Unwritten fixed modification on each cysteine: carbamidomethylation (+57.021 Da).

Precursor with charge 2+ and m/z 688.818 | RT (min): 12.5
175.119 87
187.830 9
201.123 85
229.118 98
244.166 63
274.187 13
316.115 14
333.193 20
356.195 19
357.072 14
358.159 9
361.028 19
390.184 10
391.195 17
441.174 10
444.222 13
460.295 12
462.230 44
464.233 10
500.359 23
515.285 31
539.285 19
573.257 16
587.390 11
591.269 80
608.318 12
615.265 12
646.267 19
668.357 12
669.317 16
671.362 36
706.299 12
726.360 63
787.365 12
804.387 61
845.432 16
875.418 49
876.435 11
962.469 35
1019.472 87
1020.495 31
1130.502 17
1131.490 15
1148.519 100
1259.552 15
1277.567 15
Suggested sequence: VEEGSANVEATDR - almost certain
Modifications: none | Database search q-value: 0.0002 | Order not shown by the fragments: N7-V8, T11-D12
Peak identities: 1148.519 (y_11), 229.118 (b_2), 175.119 (y_1), 1019.472 (y_10), 201.123 (a_2), 591.269 (y_5), 804.387 (y_7), 875.418 (y_8), 462.230 (y_4), 962.469 (y_9), 1130.502 (y_11-H2O), 391.195 (y_3), 573.257 (b_6), 1259.552 (y_12-H2O), 1277.567 (y_12), 1131.490 (y_11-NH3), 316.115 (internal EEG), 444.222 (y_4-H2O), 787.365 (y_7-NH3), 358.159 (b_3)

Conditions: Material from Nicotiana benthamiana was analysed. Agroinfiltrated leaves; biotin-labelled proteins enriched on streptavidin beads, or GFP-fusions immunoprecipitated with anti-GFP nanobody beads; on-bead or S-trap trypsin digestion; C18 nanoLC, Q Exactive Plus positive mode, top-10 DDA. Sample details: material: leaf; treatment: biotin labelling; time: 30 min; extract: streptavidin enrichment of biotinylated proteins. The protease here was trypsin. Dissociation method: HCD.